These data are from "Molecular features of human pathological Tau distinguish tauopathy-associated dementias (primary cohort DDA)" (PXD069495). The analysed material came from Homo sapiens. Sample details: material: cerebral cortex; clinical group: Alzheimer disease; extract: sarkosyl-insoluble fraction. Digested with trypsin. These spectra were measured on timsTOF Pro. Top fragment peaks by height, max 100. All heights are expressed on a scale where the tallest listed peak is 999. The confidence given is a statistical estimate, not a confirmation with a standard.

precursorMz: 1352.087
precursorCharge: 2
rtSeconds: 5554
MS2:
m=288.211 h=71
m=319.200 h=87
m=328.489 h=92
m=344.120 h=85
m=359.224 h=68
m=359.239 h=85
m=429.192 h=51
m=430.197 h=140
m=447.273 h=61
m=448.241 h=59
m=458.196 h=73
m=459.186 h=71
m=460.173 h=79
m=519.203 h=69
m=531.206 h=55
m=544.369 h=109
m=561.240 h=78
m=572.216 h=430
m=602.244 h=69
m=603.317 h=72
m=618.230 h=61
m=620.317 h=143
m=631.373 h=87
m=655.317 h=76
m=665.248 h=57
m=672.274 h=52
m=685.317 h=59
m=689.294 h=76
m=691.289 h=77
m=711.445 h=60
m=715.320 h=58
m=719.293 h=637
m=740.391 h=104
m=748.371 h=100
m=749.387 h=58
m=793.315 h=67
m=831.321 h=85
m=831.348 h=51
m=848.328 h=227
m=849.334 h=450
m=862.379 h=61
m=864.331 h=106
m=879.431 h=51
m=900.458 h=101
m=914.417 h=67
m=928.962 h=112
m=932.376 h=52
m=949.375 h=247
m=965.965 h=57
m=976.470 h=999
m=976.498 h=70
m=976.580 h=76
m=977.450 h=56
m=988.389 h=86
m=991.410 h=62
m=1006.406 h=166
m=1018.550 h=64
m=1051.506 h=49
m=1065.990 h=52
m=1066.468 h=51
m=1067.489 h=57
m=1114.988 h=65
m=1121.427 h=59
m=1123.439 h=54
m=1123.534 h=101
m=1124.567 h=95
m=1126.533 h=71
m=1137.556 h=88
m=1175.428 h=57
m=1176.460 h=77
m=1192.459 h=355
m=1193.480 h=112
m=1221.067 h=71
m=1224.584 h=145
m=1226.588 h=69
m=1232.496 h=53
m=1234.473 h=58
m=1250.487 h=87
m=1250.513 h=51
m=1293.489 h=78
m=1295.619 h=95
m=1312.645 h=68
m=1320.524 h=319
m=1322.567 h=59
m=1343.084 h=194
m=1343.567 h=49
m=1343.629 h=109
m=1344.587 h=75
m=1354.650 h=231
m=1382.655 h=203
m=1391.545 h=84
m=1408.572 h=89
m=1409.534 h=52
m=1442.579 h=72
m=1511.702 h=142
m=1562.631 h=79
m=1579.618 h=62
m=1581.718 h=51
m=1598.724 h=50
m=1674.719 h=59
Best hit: [Carbamyl]-ADDLDFETGDAGASATFPMQC[Propionamide]SALR, probability 80%
Peak annotations: 359.239 (y3) | 620.317 (y5) | 748.371 (y6) | 879.431 (y7) | 976.470 (y8) | 1123.534 (y9) | 1224.584 (y10) | 1295.619 (y11) | 1382.655 (y12) | 1065.990 (y20++) | 458.196 (b4) | 849.334 (b7) | 1193.480 (b11) | 1250.487 (b12) | 1408.572 (b14) | 862.379 (y7-NH3) | 1114.988 (y21-NH3++) | 831.321 (b7-H2O) | 932.376 (b8-H2O) | 1175.428 (b11-H2O) | 1562.631 (b16-H2O) | 1343.084 (precursor-H2O++) | 1343.567 (precursor-NH3++) | 531.206 (int. PMQC[Propionamide])